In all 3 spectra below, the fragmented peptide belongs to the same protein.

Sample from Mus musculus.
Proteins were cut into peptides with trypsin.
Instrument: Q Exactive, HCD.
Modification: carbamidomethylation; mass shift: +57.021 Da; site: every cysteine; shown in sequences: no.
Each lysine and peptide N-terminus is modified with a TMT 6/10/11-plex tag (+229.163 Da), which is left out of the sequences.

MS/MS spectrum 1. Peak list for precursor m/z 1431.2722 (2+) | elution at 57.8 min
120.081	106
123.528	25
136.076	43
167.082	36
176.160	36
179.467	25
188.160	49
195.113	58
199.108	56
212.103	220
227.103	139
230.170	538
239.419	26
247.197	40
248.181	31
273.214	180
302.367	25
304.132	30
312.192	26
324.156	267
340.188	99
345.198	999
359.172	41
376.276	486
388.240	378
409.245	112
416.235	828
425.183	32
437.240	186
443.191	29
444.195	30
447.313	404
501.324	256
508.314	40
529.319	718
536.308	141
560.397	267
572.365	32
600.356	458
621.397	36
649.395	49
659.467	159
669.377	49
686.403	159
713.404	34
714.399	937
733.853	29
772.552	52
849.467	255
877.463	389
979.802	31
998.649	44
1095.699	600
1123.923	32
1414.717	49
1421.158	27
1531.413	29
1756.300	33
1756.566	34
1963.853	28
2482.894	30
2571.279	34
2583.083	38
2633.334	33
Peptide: DALANYPNFTSVEDPPEIVLAK - 99%
Assigned peaks: 376.276 [y1]; 447.313 [y2]; 560.397 [y3]; 659.467 [y4]; 772.552 [y5]; 998.649 [y7]; 1095.699 [y8]; 345.198 [b1]; 416.235 [b2]; 529.319 [b3]; 600.356 [b4]; 714.399 [b5]; 877.463 [b6]; 388.240 [a2]; 501.324 [a3]; 572.365 [a4]; 686.403 [a5]; 849.467 [a6]; 195.113 [internal PP]; 199.108 [internal PE-CO]; 212.103 [internal PN]; 227.103 [internal PE]; 324.156 [internal PPE]; 340.188 [internal PEI]; 359.172 [internal PNF]; 437.240 [internal PPEI]; 536.308 [internal PPEIV]; 649.395 [internal PPEIVL]; 120.081 [imm F]; 136.076 [imm Y]; 230.170 [whole tag]

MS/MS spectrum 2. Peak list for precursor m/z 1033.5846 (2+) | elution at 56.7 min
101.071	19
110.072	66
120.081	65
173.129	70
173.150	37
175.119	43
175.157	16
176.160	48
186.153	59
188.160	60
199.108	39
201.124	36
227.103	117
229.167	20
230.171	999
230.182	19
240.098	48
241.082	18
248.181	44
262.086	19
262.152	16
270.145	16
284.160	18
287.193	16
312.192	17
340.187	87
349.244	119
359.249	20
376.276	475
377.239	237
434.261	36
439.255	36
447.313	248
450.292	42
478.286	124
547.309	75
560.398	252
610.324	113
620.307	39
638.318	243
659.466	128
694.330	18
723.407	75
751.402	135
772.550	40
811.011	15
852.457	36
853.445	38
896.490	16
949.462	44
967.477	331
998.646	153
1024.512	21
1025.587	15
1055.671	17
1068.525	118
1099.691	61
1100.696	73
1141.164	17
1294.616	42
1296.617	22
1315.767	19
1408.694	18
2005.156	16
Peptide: FTCITDTPEIVLAK - 99%
Assigned peaks: 376.276 [y1]; 447.313 [y2]; 560.398 [y3]; 659.466 [y4]; 772.550 [y5]; 998.646 [y7]; 1099.691 [y8]; 1315.767 [y10]; 377.239 [b1]; 478.286 [b2]; 638.318 [b3]; 751.402 [b4]; 852.457 [b5]; 967.477 [b6]; 1068.525 [b7]; 1294.616 [b9]; 359.249 [y1-NH3]; 620.307 [b3-H2O]; 949.462 [b6-H2O]; 349.244 [a1]; 450.292 [a2]; 610.324 [a3]; 723.407 [a4]; 199.108 [internal TP]; 227.103 [internal PE]; 262.086 [internal TC]; 340.187 [internal PEI]; 439.255 [internal PEIV]; 120.081 [imm F]; 230.171 [whole tag]; 1100.696 [y8 M+1]

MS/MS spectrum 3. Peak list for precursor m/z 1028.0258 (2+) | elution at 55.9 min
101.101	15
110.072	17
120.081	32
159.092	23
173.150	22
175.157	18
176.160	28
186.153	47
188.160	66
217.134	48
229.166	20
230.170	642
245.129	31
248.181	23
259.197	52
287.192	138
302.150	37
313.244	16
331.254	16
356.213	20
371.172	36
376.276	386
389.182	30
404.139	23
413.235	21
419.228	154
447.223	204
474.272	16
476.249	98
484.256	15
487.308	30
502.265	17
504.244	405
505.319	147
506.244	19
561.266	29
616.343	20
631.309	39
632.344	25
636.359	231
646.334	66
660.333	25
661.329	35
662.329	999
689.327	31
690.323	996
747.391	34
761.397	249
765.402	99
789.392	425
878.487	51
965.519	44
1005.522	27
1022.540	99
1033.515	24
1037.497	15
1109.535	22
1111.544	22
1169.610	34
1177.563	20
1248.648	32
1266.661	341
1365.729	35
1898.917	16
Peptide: GCGWVPFGSLEMEK - 99%
Assigned peaks: 376.276 [y1]; 505.319 [y2]; 636.359 [y3]; 765.402 [y4]; 878.487 [y5]; 965.519 [y6]; 1022.540 [y7]; 1169.610 [y8]; 1266.661 [y9]; 1365.729 [y10]; 287.192 [b1]; 447.223 [b2]; 504.244 [b3]; 690.323 [b4]; 789.392 [b5]; 1033.515 [b7]; 1177.563 [b9]; 487.308 [y2-H2O]; 747.391 [y4-H2O]; 1005.522 [y7-NH3]; 1248.648 [y9-H2O]; 259.197 [a1]; 419.228 [a2]; 476.249 [a3]; 662.329 [a4]; 761.397 [a5]; 217.134 [internal PF-CO]; 245.129 [internal PF]; 302.150 [internal PFG]; 389.182 [internal PFGS]; 404.139 [internal CGW]; 502.265 [internal PFGSL]; 631.309 [internal PFGSLE]; 120.081 [imm F]; 159.092 [imm W]; 230.170 [whole tag]

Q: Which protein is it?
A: Nebulin (Neb, A0A571BF58).